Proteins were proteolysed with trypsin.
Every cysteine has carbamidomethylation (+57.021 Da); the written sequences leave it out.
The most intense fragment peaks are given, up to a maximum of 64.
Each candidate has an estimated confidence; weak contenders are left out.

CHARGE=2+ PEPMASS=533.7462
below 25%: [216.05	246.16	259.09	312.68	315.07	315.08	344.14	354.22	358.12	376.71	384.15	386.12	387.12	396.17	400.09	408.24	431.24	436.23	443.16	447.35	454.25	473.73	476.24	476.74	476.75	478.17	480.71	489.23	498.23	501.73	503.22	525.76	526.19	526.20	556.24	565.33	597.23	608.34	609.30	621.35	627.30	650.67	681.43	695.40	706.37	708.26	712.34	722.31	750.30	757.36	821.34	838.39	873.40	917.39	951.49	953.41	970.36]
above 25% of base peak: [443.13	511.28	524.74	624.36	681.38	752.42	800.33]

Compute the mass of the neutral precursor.
1065.478 Da. Working: subtract the proton mass 1.00728 from the m/z, then multiply by 2.

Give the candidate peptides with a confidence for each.
1. AY(+79.97)AGLGHAAR (high)

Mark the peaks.
  246.16 y2
  312.68 y6(2+)
  315.07 b2
  358.12 a3
  376.71 y8(2+)
  443.13 b4
  454.25 y4
  498.23 y9(2+)
  511.28 y5
  524.74 prec-H2O(2+)
  624.36 y6
  681.38 y7
  750.30 b7
  752.42 y8
  821.34 b8

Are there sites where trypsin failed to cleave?
No, none.

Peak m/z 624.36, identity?
Identity of m/z 624.36: y6 - the last 6 residues (LGHAAR), charge 1+.